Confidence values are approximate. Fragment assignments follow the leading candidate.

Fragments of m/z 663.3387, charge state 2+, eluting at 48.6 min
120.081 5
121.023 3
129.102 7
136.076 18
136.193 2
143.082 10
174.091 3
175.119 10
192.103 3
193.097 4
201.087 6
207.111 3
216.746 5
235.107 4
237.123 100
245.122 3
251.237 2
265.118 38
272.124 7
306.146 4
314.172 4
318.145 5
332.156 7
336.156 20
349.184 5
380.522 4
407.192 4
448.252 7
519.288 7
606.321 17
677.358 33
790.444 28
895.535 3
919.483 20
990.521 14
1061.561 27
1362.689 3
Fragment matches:
* 175.119 = y1
* 349.184 = y3
* 448.252 = y4
* 519.288 = y5
* 606.321 = y6
* 677.358 = y7
* 790.444 = y8
* 919.483 = y9
* 990.521 = y10
* 1061.561 = y11
* 265.118 = b2
* 336.156 = b3
* 407.192 = b4
* 245.122 = y2-17
* 332.156 = y3-17
* 318.145 = b3-18
* 237.123 = a2
* 143.082 = internal AA
* 201.087 = internal AE
* 207.111 = internal YA-28
* 235.107 = internal YA
* 272.124 = internal AAE
* 306.146 = internal YAA
* 314.172 = internal AEI
* 136.076 = imm Y
Possible identities:
* TYAAEIASAVSSR (confidence 99%)
Modified residues: none
Precursor mass error: +0.4 ppm
Matched intensity: 90%
Cleavages seen: 10 of 12
Measured neutral mass: 1324.663 Da

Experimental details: Experimental condition: material: conidial surface peptides (trypsin shaving); medium: potato dextrose agar. The digesting enzyme was trypsin. The mass spectrometer used for acquisition was Q Exactive HF.